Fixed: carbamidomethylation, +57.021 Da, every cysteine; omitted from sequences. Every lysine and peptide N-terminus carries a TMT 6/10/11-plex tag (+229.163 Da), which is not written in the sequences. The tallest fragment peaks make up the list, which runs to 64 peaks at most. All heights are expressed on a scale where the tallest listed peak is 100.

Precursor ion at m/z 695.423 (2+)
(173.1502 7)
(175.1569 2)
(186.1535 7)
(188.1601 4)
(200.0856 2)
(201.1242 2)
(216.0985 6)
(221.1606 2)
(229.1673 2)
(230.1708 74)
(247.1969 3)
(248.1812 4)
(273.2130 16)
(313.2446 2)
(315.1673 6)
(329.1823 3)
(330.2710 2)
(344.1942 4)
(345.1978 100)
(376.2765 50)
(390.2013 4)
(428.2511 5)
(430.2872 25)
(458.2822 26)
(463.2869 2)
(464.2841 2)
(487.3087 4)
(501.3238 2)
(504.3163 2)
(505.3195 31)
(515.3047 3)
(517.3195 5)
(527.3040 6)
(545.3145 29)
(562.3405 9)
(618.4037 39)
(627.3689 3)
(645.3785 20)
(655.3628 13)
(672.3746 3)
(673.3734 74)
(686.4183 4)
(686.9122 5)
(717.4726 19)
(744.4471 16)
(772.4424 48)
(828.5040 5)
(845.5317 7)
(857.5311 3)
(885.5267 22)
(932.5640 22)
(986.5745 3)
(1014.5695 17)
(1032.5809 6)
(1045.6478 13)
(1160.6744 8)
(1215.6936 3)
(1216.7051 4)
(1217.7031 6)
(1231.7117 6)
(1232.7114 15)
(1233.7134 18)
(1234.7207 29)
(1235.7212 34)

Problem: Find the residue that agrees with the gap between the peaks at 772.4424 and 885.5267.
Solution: The peaks are 113.0843 apart, matching leucine or isoleucine (L/I) with residue mass 113.0841.

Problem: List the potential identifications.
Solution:
- N[Deamidated]ISQVLEK - firm

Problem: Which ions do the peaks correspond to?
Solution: 345.1978 b1 | 230.1708 tag ion | 673.3734 b4 | 376.2765 y1 | 772.4424 b5 | 618.4037 y3 | 505.3195 y2 | 545.3145 b3 | 458.2822 b2 | 430.2872 a2 | 932.5640 y6 | 885.5267 b6 | 645.3785 a4 | 717.4726 y4 | 1014.5695 b7 | 744.4471 a5 | 655.3628 b4-18 | 1045.6478 y7 | 845.5317 y5 | 216.0985 internal-SQ | 315.1673 internal-SQV | 527.3040 b3-18 | 686.9122 precursor-17^2 | 517.3195 a3 | 428.2511 internal-ISQV | 828.5040 y5-17 | 686.4183 precursor-18^2 | 487.3087 y2-18 | 986.5745 a7 | 857.5311 a6 | 329.1823 internal-ISQ | 201.1242 internal-IS

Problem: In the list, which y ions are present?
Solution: y1, y2, y3, y4, y5, y6 and y7.